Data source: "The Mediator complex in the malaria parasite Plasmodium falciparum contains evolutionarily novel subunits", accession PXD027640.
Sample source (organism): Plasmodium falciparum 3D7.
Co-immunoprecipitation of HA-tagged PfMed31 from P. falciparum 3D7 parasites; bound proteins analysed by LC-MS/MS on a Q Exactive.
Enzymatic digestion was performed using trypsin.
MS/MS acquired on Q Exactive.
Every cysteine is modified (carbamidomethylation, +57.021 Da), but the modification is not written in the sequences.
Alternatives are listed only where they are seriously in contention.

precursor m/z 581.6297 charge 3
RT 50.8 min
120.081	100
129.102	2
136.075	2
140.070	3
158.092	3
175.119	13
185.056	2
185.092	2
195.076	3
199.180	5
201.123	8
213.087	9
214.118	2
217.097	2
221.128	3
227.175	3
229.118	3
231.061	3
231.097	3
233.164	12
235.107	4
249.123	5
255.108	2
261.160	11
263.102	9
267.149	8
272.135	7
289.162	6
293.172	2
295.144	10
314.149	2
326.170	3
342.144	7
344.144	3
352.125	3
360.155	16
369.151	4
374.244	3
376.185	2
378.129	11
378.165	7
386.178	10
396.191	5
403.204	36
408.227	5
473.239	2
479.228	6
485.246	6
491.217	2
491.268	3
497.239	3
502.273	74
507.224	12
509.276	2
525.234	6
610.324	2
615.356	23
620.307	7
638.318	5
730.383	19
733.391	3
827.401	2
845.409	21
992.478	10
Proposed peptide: ETFFLLFDDIVNNR 0.99
PTMs: none
Molecular formula: C81H119N19O24
Calculated mass: 1741.8675 Da
Mass error: -0.2 ppm
Matched intensity: 91%
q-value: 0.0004
Protein match: Mediator of RNA polymerase II transcription subunit 7 (PF3D7_0822100, Q8IB55)
Position in protein: 132-145
Protein's organism: Plasmodium falciparum
Measured neutral mass: 1741.867 Da
Annotated peaks:
120.081	100 F immonium
129.102	2 n/a
136.075	2 n/a
140.070	3 n/a
158.092	3 y1-17
175.119	13 y1
185.056	2 n/a
185.092	2 n/a
195.076	3 n/a
199.180	5 int. LL-28
201.123	8 int. DI-28
213.087	9 b2-18
214.118	2 int. VN
217.097	2 n/a
221.128	3 int. TF-28
227.175	3 int. LL
229.118	3 int. DI
231.061	3 int. DD
231.097	3 b2
233.164	12 int. FL-28
235.107	4 int. FD-28
249.123	5 int. TF
255.108	2 n/a
261.160	11 int. FL
263.102	9 int. FD
267.149	8 int. FF-28
272.135	7 y2-17
289.162	6 y2
293.172	2 n/a
295.144	10 int. FF
314.149	2 n/a
326.170	3 n/a
342.144	7 n/a
344.144	3 int. DDI
352.125	3 n/a
360.155	16 b3-18
369.151	4 n/a
374.244	3 int. FLL
376.185	2 int. LFD
378.129	11 int. FDD
378.165	7 b3
386.178	10 y3-17
396.191	5 int. TFF
403.204	36 y3
408.227	5 int. FFL
473.239	2 n/a
479.228	6 n/a
485.246	6 y4-17
491.217	2 int. LFDD
491.268	3 n/a
497.239	3 a4
502.273	74 y4
507.224	12 b4-18
509.276	2 int. TFFL
525.234	6 b4
610.324	2 a5
615.356	23 y5
620.307	7 b5-18
638.318	5 b5
730.383	19 y6
733.391	3 b6-18
827.401	2 y7-18
845.409	21 y7
992.478	10 y8